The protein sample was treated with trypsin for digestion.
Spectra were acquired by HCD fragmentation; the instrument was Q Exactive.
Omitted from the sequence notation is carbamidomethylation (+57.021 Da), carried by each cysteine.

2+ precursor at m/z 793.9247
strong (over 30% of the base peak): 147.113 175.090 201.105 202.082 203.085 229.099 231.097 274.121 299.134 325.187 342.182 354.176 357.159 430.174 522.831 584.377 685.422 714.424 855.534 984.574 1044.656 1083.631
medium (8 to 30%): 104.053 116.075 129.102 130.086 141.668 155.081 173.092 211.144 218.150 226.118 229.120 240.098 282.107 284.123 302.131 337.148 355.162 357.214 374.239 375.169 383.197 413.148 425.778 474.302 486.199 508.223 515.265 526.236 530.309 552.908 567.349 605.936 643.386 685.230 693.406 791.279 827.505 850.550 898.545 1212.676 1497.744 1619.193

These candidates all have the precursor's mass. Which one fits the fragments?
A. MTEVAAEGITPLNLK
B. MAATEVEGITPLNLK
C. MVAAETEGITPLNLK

B = MAATEVEGITPLNLK. Matched fragment ions of the b and y series: 6 for A, 11 for B and 6 for C.

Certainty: 0.99
Fragment ions: y1 +K at 147.11, y3 +NL at 374.24, y5 +PL at 584.38, y6 +T at 685.42, y8 +GI at 855.53, y9 +E at 984.57, y10 +V at 1083.63, y11 +E at 1212.68, b2 +MA at 203.09, b3 +A at 274.12, b4 +T at 375.17, y1-H2O at 129.10, y1-NH3 at 130.09, y3-NH3 at 357.21, y5-NH3 at 567.35, b4-H2O at 357.16, b5-H2O at 486.20, a2 at 175.09, internal ATE-H2O at 284.12, internal ATE at 302.13, internal PLN at 325.19, Imm-M at 104.05
Probable second peptide in the scan: SNPMLPPHVVLAIAK [z=2] - b2 at 202.08, y2 at 218.15, b3 at 299.13, b4 at 430.17, y8 at 850.55, y10 at 1044.66